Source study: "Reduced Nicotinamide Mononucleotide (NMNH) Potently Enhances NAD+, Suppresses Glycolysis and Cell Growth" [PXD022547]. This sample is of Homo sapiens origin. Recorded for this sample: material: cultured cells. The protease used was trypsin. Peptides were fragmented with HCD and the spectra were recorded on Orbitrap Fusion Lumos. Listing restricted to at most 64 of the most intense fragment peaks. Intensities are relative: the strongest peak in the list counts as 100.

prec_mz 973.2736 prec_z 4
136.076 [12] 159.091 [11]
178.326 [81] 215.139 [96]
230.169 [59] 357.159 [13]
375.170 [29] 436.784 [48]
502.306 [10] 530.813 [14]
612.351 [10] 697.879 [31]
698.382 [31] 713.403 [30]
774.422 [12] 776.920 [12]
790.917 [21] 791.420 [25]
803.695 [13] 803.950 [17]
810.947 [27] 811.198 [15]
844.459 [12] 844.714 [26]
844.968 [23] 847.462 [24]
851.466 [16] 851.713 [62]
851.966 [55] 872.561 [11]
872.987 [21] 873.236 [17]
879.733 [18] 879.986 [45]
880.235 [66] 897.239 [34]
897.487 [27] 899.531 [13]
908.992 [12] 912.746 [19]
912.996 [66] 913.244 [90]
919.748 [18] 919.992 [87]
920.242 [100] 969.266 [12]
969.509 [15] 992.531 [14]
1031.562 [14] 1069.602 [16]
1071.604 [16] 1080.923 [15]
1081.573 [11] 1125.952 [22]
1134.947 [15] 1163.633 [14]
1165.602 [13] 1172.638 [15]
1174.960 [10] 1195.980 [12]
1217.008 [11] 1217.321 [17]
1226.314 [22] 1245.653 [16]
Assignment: [TMT6plex]-GLK[TMT6plex]DMGYGNWISK[TMT6plex]PQEEK[TMT6plex]NFYLC[Carbamidomethyl]PV
Probability: 99%
Modifications: a TMT 6/10/11-plex tag on the N-terminus, a TMT 6/10/11-plex tag on K3, a TMT 6/10/11-plex tag on K13, a TMT 6/10/11-plex tag on K18 and carbamidomethylation on C23 | Chemical formula: C167[13C]16H281N37[15N]4O47S2 | Matched intensity: 30% | Cleavages seen: 12 of 24 | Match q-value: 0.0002 | Protein: Double-stranded RNA-specific adenosine deaminase (ADAR, P55265) | Stretches of unproven order: G1-D4, G8-N9, S12-K13, P14-N19, F20-Y21, P24-V25
Fragment ions: 215.139 = y2 +PV, 375.170 = y3 +C[Carbamidomethyl], 872.561 = b4, 436.784 = b4++, 502.306 = b5++ +M, 530.813 = b6++ +G, 612.351 = b7++ +Y, 697.879 = b9++ +GN, 790.917 = b10++ +W, 847.462 = b11++ +I, 1069.602 = b13++ +SK[TMT6plex], 713.403 = b13+++, 1031.562 = b19+++, 1134.947 = b21+++ +FY, 1172.638 = b22+++ +L, 357.159 = y3-H2O, 136.076 = immonium Y, 159.091 = immonium W, 230.169 = cleaved tag, 698.382 = b9++ isotope, 791.420 = b10++ isotope